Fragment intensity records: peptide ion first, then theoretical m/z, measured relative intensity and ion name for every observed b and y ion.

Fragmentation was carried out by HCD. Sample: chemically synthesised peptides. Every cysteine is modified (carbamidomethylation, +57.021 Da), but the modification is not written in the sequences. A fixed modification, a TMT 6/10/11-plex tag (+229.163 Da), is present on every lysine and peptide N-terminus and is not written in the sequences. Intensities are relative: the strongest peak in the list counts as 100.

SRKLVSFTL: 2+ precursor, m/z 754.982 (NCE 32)
132.10, 4 [y1]
233.15, 21 [y2]
380.22, 4 [y3]
472.33, 29 [b4^2]
473.30, 11 [b2]
518.83, 8 [y7^2]
521.86, 56 [b5^2]
565.38, 59 [b6^2]
596.88, 6 [y8^2]
638.91, 88 [b7^2]
689.43, 100 [b8^2]
1036.66, 16 [y7]
1042.71, 7 [b5]
1276.81, 6 [b7]

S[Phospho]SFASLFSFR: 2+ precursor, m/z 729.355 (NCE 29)
175.12, 85 [y1]
322.19, 17 [y2]
397.17, 100 [b1]
409.22, 31 [y3]
484.20, 9 [b2]
556.29, 29 [y4]
631.27, 29 [b3]
669.37, 19 [y5]
702.31, 42 [b4]
756.40, 33 [y6]
789.34, 10 [b5]
827.44, 28 [y7]
902.42, 7 [b6]
974.51, 20 [y8]
1049.49, 19 [b7]
1061.54, 58 [y9]

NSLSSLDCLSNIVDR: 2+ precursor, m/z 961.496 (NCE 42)
175.12, 100 [y1]
290.15, 9 [y2]
344.21, 40 [b1]
389.21, 6 [y3]
431.25, 47 [b2]
502.30, 6 [y4]
544.33, 26 [b3]
616.34, 4 [y5]
631.36, 19 [b4]
703.37, 5 [y6]
718.39, 18 [b5]
816.46, 6 [y7]
831.48, 7 [b6]
946.50, 29 [b7]
976.49, 32 [y8]
1091.52, 2 [y9]
1106.53, 9 [b8]
1204.60, 3 [y10]
1291.63, 3 [y11]
1378.66, 7 [y12]